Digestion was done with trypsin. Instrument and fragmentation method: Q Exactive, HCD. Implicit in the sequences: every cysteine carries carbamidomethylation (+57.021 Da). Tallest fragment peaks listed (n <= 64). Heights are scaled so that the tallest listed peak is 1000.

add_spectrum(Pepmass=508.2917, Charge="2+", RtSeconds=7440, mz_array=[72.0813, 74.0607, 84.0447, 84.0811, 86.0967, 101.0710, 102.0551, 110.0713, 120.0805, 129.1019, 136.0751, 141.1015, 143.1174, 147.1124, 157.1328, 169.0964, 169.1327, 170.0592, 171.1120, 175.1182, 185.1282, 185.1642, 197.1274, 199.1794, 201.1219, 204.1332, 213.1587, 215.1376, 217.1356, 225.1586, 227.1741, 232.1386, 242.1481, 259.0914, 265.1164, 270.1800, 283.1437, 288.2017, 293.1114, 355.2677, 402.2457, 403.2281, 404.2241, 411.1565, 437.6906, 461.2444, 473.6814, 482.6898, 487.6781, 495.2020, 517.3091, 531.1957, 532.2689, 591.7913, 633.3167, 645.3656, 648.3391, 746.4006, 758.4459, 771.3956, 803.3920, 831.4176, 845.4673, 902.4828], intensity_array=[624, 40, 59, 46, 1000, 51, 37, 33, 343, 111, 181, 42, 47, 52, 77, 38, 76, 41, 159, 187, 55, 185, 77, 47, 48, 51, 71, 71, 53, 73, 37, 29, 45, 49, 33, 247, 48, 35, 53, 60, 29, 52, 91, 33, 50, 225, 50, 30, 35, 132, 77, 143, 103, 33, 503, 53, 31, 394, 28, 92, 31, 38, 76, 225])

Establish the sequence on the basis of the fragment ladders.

For precursor m/z 508.2917 and charge 2+: neutral mass 1014.569 Da.

y series (read from the C-terminus; start 19.018, water plus a proton):
y1 175.1182: +156.1004 = R
y3 403.2281: +228.1099 = tentatively D + L/I, or E + V, or M + P, order unknown
y4 532.2689: +129.0408 = E
y5 633.3167: +101.0478 = T
y6 746.4006: +113.0839 = L/I
y7 845.4673: +99.0667 = V
y8 902.4828: +57.0155 = G
Subtracting the last y ion from MH+: 113.09 = L/I

Reading from the N-terminal end, the b series starts at a proton (1.007):
b2 171.1120: +170.1047 = tentatively A + V, or G + L/I, order unknown
b3 270.1800: +99.0680 = V

What the steps support is LGVLTE<228.1099>R; they leave the rest open. Each L may be isoleucine.

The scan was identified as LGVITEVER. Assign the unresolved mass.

VE accounts for the 228.1099 gap (calc. 228.111).
The whole peptide comes to 1014.571 Da, against 1014.569 measured.

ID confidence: secure, 99%
Identified fragments: y1 at 175.1182, y3 at 403.2281, y4 at 532.2689, y5 at 633.3167, y6 at 746.4006, y7 at 845.4673, y8 at 902.4828, b2 at 171.1120, b3 at 270.1800, a2 at 143.1174, int. VI-CO at 185.1642, int. IT-H2O at 197.1274, int. VI at 213.1587, int. IT at 215.1376, V immonium at 72.0813, T immonium at 74.0607, E-H2O immonium at 84.0447, L/I immonium at 86.0967, E immonium at 102.0551